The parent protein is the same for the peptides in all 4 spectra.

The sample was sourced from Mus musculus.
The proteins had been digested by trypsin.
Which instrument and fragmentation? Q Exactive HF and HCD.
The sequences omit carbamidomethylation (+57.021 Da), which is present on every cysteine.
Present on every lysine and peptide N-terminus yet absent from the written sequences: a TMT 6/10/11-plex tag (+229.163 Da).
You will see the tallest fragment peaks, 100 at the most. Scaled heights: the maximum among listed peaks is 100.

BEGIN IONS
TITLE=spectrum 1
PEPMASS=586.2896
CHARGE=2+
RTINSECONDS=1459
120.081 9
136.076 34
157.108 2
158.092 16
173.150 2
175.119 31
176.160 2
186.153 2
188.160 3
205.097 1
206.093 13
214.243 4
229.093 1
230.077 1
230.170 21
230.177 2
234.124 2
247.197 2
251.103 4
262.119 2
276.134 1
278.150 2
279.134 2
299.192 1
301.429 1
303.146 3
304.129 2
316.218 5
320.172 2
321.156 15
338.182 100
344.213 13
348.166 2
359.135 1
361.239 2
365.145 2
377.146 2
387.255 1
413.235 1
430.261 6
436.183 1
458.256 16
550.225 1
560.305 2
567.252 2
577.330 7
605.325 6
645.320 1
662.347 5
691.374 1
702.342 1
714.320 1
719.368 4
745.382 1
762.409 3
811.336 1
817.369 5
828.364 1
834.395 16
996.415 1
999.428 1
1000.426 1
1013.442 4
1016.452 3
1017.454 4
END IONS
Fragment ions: 120.081 -> imm F, 136.076 -> imm Y, 157.108 -> y1-18, 158.092 -> y1-17, 175.119 -> y1, 205.097 -> internal FG, 230.077 -> internal GGD, 230.170 -> intact tag, 234.124 -> internal NF-28, 262.119 -> internal NF, 316.218 -> a1, 320.172 -> y2-18, 321.156 -> y2-17, 338.182 -> y2, 344.213 -> b1, 377.146 -> internal FGGD, 430.261 -> a2, 436.183 -> y3-17, 458.256 -> b2, 550.225 -> y5-17, 567.252 -> y5, 577.330 -> a3, 605.325 -> b3, 645.320 -> b4-17, 662.347 -> b4, 691.374 -> a5, 702.342 -> b5-17, 714.320 -> y6, 719.368 -> b5, 811.336 -> y7-17, 817.369 -> b6-17, 828.364 -> y7, 834.395 -> b6
Sequence: NNFGGDYR, 0.99

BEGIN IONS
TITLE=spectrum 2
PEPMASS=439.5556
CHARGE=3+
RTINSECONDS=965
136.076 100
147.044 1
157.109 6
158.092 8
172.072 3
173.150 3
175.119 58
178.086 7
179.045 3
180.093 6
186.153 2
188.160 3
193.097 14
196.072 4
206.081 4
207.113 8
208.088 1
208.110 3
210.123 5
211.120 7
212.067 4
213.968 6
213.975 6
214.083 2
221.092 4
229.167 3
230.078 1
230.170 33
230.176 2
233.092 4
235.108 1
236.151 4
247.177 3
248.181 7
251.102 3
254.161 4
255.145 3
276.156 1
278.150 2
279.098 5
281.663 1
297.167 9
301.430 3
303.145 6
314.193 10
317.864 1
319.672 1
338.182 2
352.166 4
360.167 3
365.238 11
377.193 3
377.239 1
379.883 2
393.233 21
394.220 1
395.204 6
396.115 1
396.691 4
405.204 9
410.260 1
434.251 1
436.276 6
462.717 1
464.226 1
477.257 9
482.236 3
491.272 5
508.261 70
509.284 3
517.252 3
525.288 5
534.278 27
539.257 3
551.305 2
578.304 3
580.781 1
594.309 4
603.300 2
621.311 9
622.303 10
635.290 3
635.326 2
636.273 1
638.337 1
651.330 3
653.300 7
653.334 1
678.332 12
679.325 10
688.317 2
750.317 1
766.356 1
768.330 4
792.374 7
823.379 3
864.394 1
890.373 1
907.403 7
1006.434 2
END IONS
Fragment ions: 136.076 -> imm Y, 157.109 -> y1-18, 158.092 -> y1-17, 172.072 -> internal NG, 175.119 -> y1, 193.097 -> internal GY-28, 221.092 -> internal GY, 230.078 -> internal DN, 230.170 -> intact tag, 276.156 -> y4(2+), 314.193 -> y2-17, 319.672 -> y5(2+), 365.238 -> a1, 377.193 -> internal GYR, 393.233 -> b1, 396.691 -> y7-17(2+), 405.204 -> y7(2+), 462.717 -> y8(2+), 464.226 -> internal SGYR, 477.257 -> y3-17, 508.261 -> b2, 534.278 -> y4-17, 551.305 -> y4, 594.309 -> a3, 621.311 -> y5-17, 622.303 -> b3, 638.337 -> y5, 651.330 -> a4, 678.332 -> y6-17, 679.325 -> b4, 766.356 -> b5, 792.374 -> y7-17, 823.379 -> b6, 907.403 -> y8-17
Sequence: YDNGSGYRR, 0.99

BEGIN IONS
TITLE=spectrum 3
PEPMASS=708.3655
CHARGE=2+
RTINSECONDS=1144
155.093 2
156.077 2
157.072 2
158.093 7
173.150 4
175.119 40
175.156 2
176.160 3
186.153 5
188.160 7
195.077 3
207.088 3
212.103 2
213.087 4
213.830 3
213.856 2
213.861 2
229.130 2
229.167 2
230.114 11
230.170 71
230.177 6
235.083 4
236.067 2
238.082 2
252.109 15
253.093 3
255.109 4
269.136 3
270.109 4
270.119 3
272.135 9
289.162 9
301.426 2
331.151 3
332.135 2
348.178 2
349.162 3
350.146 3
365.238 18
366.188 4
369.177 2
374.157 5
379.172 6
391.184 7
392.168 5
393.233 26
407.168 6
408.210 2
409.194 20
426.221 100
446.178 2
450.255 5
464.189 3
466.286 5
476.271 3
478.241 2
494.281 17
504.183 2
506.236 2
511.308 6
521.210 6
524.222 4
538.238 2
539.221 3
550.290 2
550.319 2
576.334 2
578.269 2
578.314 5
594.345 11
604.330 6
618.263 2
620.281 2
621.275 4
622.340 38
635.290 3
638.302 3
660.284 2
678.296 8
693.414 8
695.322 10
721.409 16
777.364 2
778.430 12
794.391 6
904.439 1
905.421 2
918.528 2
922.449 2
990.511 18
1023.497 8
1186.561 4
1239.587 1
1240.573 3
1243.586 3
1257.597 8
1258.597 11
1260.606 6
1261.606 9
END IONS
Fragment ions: 158.093 -> y1-17, 175.119 -> y1, 212.103 -> internal TQ-18, 213.087 -> internal PD, 230.114 -> internal TQ, 230.170 -> intact tag, 252.109 -> internal HN, 253.093 -> internal DH, 270.109 -> internal GPD, 272.135 -> y2-17, 289.162 -> y2, 350.146 -> internal PDH, 365.238 -> a1, 369.177 -> internal VGPD, 393.233 -> b1, 407.168 -> internal GPDH, 408.210 -> y3-18, 409.194 -> y3-17, 426.221 -> y3, 464.189 -> internal PDHN, 466.286 -> a2, 476.271 -> b2-18, 494.281 -> b2, 524.222 -> y4-17, 594.345 -> a3, 604.330 -> b3-18, 621.275 -> y5-17, 622.340 -> b3, 638.302 -> y5, 678.296 -> y6-17, 693.414 -> a4, 695.322 -> y6, 721.409 -> b4, 777.364 -> y7-17, 778.430 -> b5, 794.391 -> y7, 904.439 -> y8-18, 905.421 -> y8-17, 922.449 -> y8, 990.511 -> b7, 1023.497 -> y9
Sequence: YTQVGPDHNR, 0.99

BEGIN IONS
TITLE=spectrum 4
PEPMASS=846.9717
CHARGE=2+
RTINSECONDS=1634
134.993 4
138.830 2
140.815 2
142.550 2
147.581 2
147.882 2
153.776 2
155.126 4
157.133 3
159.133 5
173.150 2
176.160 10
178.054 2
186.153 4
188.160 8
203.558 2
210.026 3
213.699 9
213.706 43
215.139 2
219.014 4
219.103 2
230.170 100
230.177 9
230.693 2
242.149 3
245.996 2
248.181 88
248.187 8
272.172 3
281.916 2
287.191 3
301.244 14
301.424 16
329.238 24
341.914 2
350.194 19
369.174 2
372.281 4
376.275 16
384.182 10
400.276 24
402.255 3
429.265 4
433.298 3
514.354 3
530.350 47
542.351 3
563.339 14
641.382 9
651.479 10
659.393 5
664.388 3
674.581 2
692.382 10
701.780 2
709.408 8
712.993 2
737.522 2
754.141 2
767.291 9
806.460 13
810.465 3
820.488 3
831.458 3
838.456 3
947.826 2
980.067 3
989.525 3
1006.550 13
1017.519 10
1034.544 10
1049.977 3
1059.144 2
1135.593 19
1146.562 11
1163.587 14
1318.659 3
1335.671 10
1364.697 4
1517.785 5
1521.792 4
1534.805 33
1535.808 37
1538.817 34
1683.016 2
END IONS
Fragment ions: 230.170 -> intact tag, 301.244 -> a1, 329.238 -> b1, 372.281 -> a2, 376.275 -> y1, 400.276 -> b2, 433.298 -> y2, 530.350 -> y3, 563.339 -> b3, 641.382 -> y4-18, 659.393 -> y4, 664.388 -> a4, 692.382 -> b4, 831.458 -> b5-17, 838.456 -> precursor-17(2+), 1006.550 -> a7, 1017.519 -> b7-17, 1034.544 -> b7, 1135.593 -> a8, 1146.562 -> b8-17, 1163.587 -> b8, 1364.697 -> y10
Sequence: VAYERGEEPGK, 0.99

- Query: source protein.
  ATP-dependent RNA helicase A (Dhx9, O70133).

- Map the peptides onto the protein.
  YTQVGPDHNR (202-211), VAYERGEEPGK (459-469), YDNGSGYRR (1168-1176), NNFGGDYR (1332-1339).

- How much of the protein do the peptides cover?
  That is 38 of 1380 residues, so 3%.